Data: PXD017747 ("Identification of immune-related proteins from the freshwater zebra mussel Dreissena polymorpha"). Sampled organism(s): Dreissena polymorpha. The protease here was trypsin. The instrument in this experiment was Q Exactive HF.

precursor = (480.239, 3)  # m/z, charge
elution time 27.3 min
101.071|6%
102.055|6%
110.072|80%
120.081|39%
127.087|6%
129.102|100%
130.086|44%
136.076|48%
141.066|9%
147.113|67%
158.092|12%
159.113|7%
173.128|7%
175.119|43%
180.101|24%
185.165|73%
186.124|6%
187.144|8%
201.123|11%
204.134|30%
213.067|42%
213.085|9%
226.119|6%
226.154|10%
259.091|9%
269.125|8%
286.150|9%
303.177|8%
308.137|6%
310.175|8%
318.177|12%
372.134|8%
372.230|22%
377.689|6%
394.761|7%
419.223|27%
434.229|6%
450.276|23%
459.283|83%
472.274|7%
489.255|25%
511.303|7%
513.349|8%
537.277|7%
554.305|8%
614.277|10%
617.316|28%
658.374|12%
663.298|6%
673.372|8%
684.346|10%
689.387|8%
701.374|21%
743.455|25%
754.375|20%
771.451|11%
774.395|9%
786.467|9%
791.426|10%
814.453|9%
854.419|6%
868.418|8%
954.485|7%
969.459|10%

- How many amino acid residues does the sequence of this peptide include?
  Length: 13 residues.

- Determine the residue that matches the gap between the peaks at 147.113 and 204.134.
  The interval measures 57.021 and matches glycine (G), residue mass 57.021.

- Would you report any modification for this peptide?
  Yes, the following: oxidation on M3.

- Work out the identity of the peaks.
  147.113 (y1 +K); 204.134 (y2 +G); 318.177 (y3 +N); 419.223 (y4 +T); 791.426 (y8); 954.485 (y9 +Y); 201.123 (b2 +LS); 129.102 (y1-H2O); 130.086 (y1-NH3); 186.124 (y2-H2O); 774.395 (y8-NH3); 537.277 (y10-H2O^2); 173.128 (a2); 372.134 (int. SM(ox)H); 110.072 (H immonium); 136.076 (Y immonium)

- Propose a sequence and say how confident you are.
  LSM(ox)HYTGTLTNGK - secure

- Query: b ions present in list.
  b2.

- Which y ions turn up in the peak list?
  y1, y2, y3, y4, y8 and y9.